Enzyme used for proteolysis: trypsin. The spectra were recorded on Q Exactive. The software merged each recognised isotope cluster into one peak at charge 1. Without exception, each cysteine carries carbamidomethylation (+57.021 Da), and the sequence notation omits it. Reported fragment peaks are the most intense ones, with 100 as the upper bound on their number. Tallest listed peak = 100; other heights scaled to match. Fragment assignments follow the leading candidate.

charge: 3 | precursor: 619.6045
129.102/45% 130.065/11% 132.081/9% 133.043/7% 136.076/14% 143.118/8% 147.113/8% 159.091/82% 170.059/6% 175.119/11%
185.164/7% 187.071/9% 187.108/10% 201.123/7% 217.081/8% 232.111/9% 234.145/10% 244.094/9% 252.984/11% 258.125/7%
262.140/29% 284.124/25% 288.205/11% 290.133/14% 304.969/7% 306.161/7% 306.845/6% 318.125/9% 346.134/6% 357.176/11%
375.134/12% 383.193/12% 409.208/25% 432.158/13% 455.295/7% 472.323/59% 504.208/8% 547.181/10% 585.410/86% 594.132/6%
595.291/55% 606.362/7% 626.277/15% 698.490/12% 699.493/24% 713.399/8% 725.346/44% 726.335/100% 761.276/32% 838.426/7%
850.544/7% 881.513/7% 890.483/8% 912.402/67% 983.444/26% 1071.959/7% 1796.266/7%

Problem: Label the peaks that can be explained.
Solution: y1 +K = 147.113; y2 +D = 262.140; y3 +F = 409.208; y4 +W = 595.291; y5 +M = 726.335; y6 +W = 912.402; y7 +A = 983.444; b3 +VDC = 375.134; b7 = 761.276; y1-H2O = 129.102; a2 = 187.108; AW internal = 258.125; WM-CO internal = 290.133; WM internal = 318.125; DCVG internal = 432.158; WMW internal = 504.208; immonium C(cam) = 133.043; immonium W = 159.091

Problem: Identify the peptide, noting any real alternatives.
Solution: VDCVGDDIAWMWFDK, probability 99%

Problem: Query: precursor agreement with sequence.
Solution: Referenced to the computed m/z of 619.6043, the error is +0.4 ppm.

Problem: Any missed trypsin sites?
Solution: No site was missed.